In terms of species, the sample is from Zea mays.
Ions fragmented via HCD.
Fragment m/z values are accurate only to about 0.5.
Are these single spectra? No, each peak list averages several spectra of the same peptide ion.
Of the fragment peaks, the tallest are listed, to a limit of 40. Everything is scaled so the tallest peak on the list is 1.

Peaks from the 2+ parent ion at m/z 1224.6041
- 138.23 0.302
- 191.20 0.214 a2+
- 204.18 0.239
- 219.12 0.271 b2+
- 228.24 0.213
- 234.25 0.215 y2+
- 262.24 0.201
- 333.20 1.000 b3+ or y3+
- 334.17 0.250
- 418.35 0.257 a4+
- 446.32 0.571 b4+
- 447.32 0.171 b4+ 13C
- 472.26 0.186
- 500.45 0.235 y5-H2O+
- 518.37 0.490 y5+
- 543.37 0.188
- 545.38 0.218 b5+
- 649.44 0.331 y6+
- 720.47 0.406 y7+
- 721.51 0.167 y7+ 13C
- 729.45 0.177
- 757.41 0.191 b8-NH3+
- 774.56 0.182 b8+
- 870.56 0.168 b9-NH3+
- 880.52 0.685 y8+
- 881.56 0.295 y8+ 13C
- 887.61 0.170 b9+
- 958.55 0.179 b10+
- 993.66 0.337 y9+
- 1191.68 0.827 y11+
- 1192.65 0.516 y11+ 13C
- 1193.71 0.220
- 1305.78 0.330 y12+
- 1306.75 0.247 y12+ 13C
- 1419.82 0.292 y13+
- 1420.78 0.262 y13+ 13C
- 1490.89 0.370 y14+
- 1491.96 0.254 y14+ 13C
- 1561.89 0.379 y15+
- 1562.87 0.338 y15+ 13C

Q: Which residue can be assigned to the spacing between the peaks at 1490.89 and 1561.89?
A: The peaks are 71.00 apart, matching alanine (A) with residue mass 71.04.

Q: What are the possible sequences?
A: {"AFNLVDGGLAANNPTLC[Carbamidomethyl]AMGQVSK": 0.99}

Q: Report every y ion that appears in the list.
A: y2, y5, y6, y7, y8, y9, y11, y12, y13, y14 and y15.

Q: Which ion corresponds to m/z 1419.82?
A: That's y13+ at m/z 1419.82, in other words the last 13 residues (NNPTLCAMGQVSK), charge 1+.